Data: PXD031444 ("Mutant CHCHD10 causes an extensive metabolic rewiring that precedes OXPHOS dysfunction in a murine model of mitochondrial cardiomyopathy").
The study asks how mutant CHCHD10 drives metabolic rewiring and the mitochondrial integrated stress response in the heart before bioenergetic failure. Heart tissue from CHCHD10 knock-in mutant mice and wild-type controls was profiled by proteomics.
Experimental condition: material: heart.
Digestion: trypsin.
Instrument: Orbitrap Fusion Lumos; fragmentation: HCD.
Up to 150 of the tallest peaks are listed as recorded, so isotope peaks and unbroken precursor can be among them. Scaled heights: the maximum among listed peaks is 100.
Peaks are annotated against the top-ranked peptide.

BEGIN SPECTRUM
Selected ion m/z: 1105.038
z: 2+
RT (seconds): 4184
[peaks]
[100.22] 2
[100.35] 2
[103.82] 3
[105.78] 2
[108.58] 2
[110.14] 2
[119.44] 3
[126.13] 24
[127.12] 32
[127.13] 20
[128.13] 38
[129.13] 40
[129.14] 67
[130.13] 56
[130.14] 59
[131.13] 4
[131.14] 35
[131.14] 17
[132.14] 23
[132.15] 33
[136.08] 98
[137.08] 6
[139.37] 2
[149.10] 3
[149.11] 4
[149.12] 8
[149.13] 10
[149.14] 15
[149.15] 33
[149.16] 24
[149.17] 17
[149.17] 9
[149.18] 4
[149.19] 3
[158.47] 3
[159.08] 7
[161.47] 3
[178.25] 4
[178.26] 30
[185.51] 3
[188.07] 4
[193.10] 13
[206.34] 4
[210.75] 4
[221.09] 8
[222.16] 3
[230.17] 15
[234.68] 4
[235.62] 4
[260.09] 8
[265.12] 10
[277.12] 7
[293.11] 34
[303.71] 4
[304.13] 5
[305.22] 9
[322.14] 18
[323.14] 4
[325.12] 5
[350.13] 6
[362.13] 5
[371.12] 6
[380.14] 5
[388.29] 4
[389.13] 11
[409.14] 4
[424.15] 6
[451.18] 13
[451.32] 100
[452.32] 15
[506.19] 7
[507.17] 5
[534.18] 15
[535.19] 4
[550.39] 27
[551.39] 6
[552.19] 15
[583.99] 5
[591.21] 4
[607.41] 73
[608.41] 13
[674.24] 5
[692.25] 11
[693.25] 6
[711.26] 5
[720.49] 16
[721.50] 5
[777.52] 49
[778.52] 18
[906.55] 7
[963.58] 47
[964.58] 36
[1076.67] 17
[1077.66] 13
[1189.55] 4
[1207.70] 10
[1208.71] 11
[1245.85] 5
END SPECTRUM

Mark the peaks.
451.32 -> y1 +K(+304.21) | 550.39 -> y2 +V | 607.41 -> y3 +G | 720.49 -> y4 +L | 777.52 -> y5 +G | 906.55 -> y6 +E | 963.58 -> y7 +G | 1076.67 -> y8 +L | 1207.70 -> y9 +M | 159.08 -> b2 +TG | 322.14 -> b3 +Y | 451.18 -> b4 +E | 304.13 -> b3-H2O | 692.25 -> b7-H2O | 193.10 -> internal-GY-CO | 221.09 -> internal-GY | 260.09 -> internal-SGD | 265.12 -> internal-YE-CO | 293.11 -> internal-YE | 350.13 -> internal-GYE | 362.13 -> internal-YES-H2O | 380.14 -> internal-YES | 389.13 -> internal-ESGD | 424.15 -> internal-YEM | 136.08 -> imm Y | 305.22 -> intact tag | 126.13 -> reporter | 127.12 -> reporter | 127.13 -> reporter | 128.13 -> reporter | 129.13 -> reporter | 129.14 -> reporter | 130.13 -> reporter | 130.14 -> reporter | 131.13 -> reporter | 131.14 -> reporter | 131.14 -> reporter | 132.14 -> reporter | 132.15 -> reporter | 137.08 -> imm Y iso1 | 323.14 -> b3 iso1 | 452.32 -> y1 iso1 | 551.39 -> y2 iso1 | 608.41 -> y3 iso1 | 693.25 -> b7-H2O iso1 | 721.50 -> y4 iso1 | 778.52 -> y5 iso1 | 964.58 -> y7 iso1 | 1077.66 -> y8 iso1 | 1208.71 -> y9 iso1

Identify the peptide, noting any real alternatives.
#1 TGYESGDYEMLGEGLGVK(+304.21) (confident, 99%)

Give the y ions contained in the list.
y1, y2, y3, y4, y5, y6, y7, y8 and y9.

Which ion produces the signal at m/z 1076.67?
That peak, m/z 1076.67, is y8: the last 8 residues (LGEGLGVK), charge 1+.

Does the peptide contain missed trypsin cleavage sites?
No, none.